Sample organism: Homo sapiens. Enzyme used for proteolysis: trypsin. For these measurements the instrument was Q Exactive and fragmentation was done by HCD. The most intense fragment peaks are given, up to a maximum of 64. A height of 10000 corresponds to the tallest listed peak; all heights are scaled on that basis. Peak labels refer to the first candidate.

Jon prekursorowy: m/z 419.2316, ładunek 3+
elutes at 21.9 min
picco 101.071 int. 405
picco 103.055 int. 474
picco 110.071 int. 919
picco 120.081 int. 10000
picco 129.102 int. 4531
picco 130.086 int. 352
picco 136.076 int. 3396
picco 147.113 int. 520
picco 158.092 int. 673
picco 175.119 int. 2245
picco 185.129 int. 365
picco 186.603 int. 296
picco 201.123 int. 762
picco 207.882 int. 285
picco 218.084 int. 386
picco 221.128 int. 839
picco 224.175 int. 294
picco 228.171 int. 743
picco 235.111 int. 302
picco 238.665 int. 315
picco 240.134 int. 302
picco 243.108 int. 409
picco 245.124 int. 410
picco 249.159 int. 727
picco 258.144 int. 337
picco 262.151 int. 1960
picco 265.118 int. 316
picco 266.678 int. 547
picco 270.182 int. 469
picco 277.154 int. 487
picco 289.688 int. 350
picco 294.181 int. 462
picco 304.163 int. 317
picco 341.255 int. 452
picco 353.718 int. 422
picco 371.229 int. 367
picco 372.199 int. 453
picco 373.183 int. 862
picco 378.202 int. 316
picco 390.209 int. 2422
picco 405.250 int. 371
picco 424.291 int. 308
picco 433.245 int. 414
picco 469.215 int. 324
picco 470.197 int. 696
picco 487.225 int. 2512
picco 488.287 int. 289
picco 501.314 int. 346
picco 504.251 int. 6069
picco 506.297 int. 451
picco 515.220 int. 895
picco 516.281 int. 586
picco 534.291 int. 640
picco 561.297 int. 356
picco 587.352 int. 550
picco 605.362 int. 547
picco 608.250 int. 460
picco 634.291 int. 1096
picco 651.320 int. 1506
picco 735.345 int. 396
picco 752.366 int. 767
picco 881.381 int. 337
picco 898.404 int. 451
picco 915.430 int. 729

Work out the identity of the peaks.
175.119 (y(1) +R) | 262.151 (y(2) +S) | 390.209 (y(3) +Q) | 504.251 (y(4) +N) | 651.320 (y(5) +F) | 752.366 (y(6) +T) | 915.430 (y(7) +Y) | 228.171 (b(2) +VK) | 341.255 (b(3) +I) | 605.362 (b(5) +YT) | 158.092 (y(1)-17) | 245.124 (y(2)-17) | 372.199 (y(3)-18) | 373.183 (y(3)-17) | 186.603 (y(3)-18^2) | 487.225 (y(4)-17) | 634.291 (y(5)-17) | 735.345 (y(6)-17) | 898.404 (y(7)-17) | 587.352 (b(5)-18) | 294.181 (b(5)-18^2) | 243.108 (int(NQ)) | 249.159 (int(IY-28)) | 265.118 (int(YT)) | 277.154 (int(IY)) | 378.202 (int(IYT)) | 405.250 (int(KIY)) | 506.297 (int(KIYT)) | 101.071 (immonium Q) | 120.081 (immonium F) | 136.076 (immonium Y)

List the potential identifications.
VKIYTFNQSR
Match confidence: 98%

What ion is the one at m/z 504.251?
m/z 504.251 = y(4); the last 4 residues (NQSR), charge 1+.

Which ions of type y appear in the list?
y1, y2, y3, y4, y5, y6 and y7.

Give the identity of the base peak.
That's immonium F at m/z 120.081, in other words the immonium ion of phenylalanine.